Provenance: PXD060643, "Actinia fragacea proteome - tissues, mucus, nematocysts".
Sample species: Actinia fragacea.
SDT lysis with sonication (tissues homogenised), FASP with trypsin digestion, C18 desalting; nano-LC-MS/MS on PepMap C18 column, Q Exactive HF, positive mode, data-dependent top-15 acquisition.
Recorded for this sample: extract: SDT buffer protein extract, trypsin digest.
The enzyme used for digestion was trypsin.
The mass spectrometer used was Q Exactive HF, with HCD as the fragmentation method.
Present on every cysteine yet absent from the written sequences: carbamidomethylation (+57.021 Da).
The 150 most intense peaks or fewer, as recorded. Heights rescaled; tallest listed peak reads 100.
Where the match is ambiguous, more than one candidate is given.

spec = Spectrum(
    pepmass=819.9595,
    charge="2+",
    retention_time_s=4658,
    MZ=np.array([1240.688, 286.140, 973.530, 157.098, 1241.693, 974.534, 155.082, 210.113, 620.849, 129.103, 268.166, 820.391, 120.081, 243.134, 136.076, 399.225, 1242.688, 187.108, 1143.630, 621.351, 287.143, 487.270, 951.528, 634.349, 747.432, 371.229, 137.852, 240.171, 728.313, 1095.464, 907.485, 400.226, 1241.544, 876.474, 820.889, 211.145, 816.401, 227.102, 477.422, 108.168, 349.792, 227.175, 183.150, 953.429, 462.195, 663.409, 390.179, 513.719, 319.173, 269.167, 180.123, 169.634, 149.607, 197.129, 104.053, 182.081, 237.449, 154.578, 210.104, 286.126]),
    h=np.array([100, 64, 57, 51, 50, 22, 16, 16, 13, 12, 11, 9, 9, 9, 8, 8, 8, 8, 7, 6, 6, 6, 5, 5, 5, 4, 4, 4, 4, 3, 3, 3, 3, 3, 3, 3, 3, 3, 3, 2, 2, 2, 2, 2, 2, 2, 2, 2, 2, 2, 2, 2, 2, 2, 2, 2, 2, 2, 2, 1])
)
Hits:
- (+43.01)-LEIPGLPELTTIGSR: 90%
Modifications: carbamylation on the N-terminus | Formula: C72H123N19O24 | Error: +3.4 ppm | Cleavages seen: 9 of 14 | Order taken from the database: G5-L6, T10-I12, G13-R15
Assigned peaks: y12 1240.688; b2 286.140; y9 973.530; b1 157.098; y12 isotope 1241.693; y9 isotope 974.534; int(PG) 155.082; y12^2+ 620.849; a1 129.103; int(IPG) 268.166; int(EI) 243.134; b3 399.225; y12 2nd isotope 1242.688; y11 1143.630; y12^2+ isotope 621.351; b2 isotope 287.143; y9^2+ 487.270; y6 634.349; y7 747.432; a3 371.229; b3 isotope 400.226; y8 876.474; int(IP) 211.145; int(PE) 227.102; int(IP-CO) 183.150; y3 319.173; int(IPG) isotope 269.167